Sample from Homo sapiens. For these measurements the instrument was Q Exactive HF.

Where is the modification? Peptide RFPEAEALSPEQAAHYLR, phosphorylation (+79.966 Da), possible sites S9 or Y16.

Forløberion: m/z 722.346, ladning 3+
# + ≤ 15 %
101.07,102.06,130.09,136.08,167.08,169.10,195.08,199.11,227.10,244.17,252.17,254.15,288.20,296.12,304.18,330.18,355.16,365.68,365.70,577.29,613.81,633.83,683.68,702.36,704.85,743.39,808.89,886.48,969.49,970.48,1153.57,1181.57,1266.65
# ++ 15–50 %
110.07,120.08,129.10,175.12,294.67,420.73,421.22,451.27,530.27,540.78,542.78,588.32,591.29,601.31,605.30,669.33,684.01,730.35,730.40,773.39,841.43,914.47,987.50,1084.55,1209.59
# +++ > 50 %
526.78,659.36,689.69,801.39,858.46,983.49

The site is S9, that is, RFPEAEALS[Phospho]PEQAAHYLR. Looking at y_5 at 659.36, y_6 at 730.40 and y_7 at 858.46, the match is with S9, not with Y16.

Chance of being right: 99%
Fragment ions: 175.12 y_1, 288.20 y_2, 451.27 y_3, 588.32 y_4, 294.67 y_4^2+, 659.36 y_5, 330.18 y_5^2+, 730.40 y_6, 365.70 y_6^2+, 858.46 y_7, 987.50 y_8, 1084.55 y_9, 542.78 y_9^2+, 304.18 b_2, 530.27 b_4, 601.31 b_5, 730.35 b_6, 365.68 b_6^2+, 801.39 b_7, 914.47 b_8, 841.43 y_7-NH3, 421.22 y_7-NH3^2+, 969.49 y_8-H2O, 970.48 y_8-NH3, 1153.57 y_10-H3PO4, 577.29 y_10-H3PO4^2+, 1266.65 y_11-H3PO4, 633.83 y_11-H3PO4^2+, 983.49 b_9-H3PO4, 540.78 b_10-H3PO4^2+, 1209.59 b_11-H3PO4, 605.30 b_11-H3PO4^2+, 669.33 b_12-H3PO4^2+, 704.85 b_13-H3PO4^2+, 808.89 b_15-H3PO4^2+, 702.36 a_6, 773.39 a_7, 886.48 a_8, 689.69 precursor-H3PO4^3+, 199.11 internal PE-CO, 227.10 internal PE, 355.16 internal PEQ, 101.07 Q immonium, 102.06 E immonium, 110.07 H immonium, 120.08 F immonium, 136.08 Y immonium